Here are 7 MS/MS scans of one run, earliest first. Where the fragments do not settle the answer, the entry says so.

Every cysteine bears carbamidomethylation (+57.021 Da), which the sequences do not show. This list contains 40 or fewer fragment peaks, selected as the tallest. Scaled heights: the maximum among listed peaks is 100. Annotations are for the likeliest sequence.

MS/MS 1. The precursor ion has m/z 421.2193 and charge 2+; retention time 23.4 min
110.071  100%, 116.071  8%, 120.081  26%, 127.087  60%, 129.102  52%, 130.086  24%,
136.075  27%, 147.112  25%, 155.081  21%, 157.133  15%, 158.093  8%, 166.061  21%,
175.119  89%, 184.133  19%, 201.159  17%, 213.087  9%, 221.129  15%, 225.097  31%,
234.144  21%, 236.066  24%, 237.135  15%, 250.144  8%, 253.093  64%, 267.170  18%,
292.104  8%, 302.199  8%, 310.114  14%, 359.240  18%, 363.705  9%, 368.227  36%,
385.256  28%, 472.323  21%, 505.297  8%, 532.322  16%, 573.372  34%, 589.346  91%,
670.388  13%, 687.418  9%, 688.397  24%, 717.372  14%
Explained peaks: 175.119 [y1 +R], 385.256 [y3 +PL], 532.322 [y4 +F], 589.346 [y5 +G], 363.705 [y6++ +H], 253.093 [b2 +DH], 310.114 [b3 +G], 158.093 [y1-NH3], 368.227 [y3-NH3], 292.104 [b3-H2O], 225.097 [a2], 110.071 [immonium H], 120.081 [immonium F]
Proposed sequence: DHGFPLR - 99%

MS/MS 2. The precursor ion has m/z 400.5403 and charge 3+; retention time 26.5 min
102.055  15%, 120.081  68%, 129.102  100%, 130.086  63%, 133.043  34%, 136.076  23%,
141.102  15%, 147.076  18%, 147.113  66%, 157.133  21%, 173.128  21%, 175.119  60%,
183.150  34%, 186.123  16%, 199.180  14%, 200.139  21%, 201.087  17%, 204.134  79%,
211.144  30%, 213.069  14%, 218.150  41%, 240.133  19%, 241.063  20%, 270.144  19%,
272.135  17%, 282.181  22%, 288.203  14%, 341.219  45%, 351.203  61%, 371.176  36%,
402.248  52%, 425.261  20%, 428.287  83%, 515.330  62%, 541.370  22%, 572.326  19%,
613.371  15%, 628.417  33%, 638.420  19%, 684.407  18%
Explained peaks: 147.113 [y1 +K], 204.134 [y2 +G], 351.203 [y3 +F], 129.102 [y1-H2O], 130.086 [y1-NH3], 186.123 [y2-H2O], 120.081 [immonium F], 136.076 [immonium Y]
Proposed sequence: KYDGTGNIFGK - 90%

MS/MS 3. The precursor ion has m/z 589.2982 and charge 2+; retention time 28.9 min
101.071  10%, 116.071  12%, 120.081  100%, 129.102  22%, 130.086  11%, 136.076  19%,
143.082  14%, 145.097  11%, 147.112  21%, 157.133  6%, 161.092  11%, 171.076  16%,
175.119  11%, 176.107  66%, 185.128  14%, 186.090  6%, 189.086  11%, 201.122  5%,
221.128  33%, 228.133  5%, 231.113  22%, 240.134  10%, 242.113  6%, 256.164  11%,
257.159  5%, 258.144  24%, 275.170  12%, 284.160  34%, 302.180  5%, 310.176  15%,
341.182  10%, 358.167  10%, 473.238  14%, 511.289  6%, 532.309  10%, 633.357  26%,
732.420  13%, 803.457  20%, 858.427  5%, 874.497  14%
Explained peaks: 147.112 [y1 +K], 310.176 [y2 +Y], 473.238 [y3 +Y], 858.427 [y7], 129.102 [y1-H2O], 130.086 [y1-NH3], 231.113 [b2-H2O], 221.128 [a2], 101.071 [immonium Q], 120.081 [immonium F], 136.076 [immonium Y]
Proposed sequence: FTAGQTVYYK - 90%

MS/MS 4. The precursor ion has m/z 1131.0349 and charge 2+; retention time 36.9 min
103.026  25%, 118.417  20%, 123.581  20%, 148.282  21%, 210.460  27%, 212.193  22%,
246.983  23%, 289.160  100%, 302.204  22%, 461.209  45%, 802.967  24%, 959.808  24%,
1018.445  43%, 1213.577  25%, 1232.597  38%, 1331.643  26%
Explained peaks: 289.160 [y2 +NR], 461.209 [y4 +GD], 1018.445 [y9], 1232.597 [y11 +TI], 1331.643 [y12 +V]
Proposed sequence: LTASADNQEVTISQQVDGDNR - 90%

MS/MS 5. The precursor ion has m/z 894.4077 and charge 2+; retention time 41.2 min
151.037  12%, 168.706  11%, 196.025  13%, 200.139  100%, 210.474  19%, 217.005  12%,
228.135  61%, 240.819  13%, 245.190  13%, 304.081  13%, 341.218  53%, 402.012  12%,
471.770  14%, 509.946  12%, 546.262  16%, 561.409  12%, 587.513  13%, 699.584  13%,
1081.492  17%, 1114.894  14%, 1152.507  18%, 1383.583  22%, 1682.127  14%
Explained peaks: 546.262 [y5], 228.135 [b2 +NL], 341.218 [b3 +L], 1081.492 [y10-CH4SO], 200.139 [a2]
Proposed sequence: NLLACASTTM[Oxidation]YGAENR - 60%

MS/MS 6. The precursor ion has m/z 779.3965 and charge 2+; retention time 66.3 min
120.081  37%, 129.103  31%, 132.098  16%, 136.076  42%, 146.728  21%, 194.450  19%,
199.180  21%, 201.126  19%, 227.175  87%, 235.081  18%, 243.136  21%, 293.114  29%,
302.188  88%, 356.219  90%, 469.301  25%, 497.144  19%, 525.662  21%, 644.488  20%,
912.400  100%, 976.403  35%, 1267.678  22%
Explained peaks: 976.403 [y8], 227.175 [b2 +LL], 356.219 [b3 +E], 469.301 [b4 +I], 912.400 [y8-CH4SO], 199.180 [a2]
Proposed sequence: LLEIIPDDTPM[Oxidation]ER - 90%

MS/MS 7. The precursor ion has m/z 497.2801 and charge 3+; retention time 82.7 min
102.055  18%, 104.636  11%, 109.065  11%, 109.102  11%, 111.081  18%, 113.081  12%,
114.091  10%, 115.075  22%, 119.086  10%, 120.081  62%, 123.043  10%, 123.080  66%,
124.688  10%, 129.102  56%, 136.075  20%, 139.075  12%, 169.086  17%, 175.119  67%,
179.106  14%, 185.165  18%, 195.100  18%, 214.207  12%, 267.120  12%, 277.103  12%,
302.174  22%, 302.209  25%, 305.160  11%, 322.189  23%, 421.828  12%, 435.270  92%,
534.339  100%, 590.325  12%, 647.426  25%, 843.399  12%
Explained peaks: 175.119 [y1 +R], 322.189 [y2 +F], 435.270 [y3 +L], 534.339 [y4 +V], 647.426 [y5 +L], 843.399 [b7], 305.160 [y2-NH3], 102.055 [immonium E], 120.081 [immonium F]
Proposed sequence: IKIDDEELVLFR - 90%

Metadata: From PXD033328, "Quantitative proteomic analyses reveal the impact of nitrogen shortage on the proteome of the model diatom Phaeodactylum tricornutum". Organism(s): Phaeodactylum tricornutum. Recorded for this sample: strain: Pt1 CCMP2561; material: cells; time: 7 days. Digestion was done with trypsin. Mass spectrometer Q Exactive HF, fragmentation HCD.